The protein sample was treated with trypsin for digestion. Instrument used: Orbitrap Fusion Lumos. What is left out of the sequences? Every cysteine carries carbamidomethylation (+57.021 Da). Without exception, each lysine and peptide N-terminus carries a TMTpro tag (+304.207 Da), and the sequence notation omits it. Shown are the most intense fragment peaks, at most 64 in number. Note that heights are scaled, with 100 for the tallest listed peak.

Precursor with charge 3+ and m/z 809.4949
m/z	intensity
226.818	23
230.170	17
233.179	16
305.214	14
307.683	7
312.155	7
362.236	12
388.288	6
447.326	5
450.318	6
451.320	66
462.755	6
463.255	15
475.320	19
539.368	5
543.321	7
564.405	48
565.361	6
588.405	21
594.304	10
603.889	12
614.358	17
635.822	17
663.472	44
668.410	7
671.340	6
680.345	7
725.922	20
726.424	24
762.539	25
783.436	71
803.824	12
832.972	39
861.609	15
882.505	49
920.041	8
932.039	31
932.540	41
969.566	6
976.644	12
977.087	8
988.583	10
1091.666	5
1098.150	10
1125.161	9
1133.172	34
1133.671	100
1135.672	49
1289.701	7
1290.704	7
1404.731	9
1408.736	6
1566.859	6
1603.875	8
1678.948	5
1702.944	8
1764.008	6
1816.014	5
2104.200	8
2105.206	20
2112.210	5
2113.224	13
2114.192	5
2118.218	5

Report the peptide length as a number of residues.
The peptide has 14 residues.

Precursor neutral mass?
2425.463 Da, calculated as (m/z − 1.00728) × 3.

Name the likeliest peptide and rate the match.
GLIGKEEDDVVVIK
Probability: 0.99

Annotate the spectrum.
305.214  cleaved tag
362.236  b1
447.326  a2
451.320  y1
475.320  b2
539.368  b5 2+
564.405  y2
588.405  b3
603.889  b6 2+
663.472  y3
668.410  b7 2+
725.922  b8 2+
726.424  b8 2+ M+1
762.539  y4
783.436  b9 2+
803.824  prec-NH3 3+
832.972  b10 2+
861.609  y5
882.505  b11 2+
920.041  y11 2+
932.039  b12 2+
932.540  b12 2+ M+1
976.644  y6
988.583  b13 2+
1091.666  y7
1764.008  b11